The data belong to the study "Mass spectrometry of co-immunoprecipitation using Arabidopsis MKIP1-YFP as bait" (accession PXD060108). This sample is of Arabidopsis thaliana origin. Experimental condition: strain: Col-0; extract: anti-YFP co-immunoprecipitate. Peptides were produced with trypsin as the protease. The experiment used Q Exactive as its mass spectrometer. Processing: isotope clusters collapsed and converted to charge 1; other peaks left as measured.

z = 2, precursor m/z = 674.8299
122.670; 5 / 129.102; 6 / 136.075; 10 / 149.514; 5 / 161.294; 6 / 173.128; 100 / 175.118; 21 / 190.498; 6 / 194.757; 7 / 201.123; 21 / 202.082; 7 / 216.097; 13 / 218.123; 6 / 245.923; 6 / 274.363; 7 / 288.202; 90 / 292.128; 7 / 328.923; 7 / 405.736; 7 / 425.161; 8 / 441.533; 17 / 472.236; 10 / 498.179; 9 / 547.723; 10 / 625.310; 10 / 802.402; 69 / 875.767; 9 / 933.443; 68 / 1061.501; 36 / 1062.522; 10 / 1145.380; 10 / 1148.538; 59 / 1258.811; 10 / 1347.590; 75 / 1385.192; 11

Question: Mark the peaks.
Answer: 173.128 = a2, 288.202 = y2, 802.402 = y7, 933.443 = y8, 1148.538 = y11, 1061.501 = y10, 201.123 = b2, 175.118 = y1, 216.097 = SGA internal

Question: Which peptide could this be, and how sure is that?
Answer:
* SLSGAMENGVDLR, 0.99

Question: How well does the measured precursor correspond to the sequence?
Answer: The calculated m/z is 674.8299, so the error is 0.0 ppm.

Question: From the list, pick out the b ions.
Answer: b2.

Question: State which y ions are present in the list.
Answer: y1, y2, y7, y8, y10 and y11.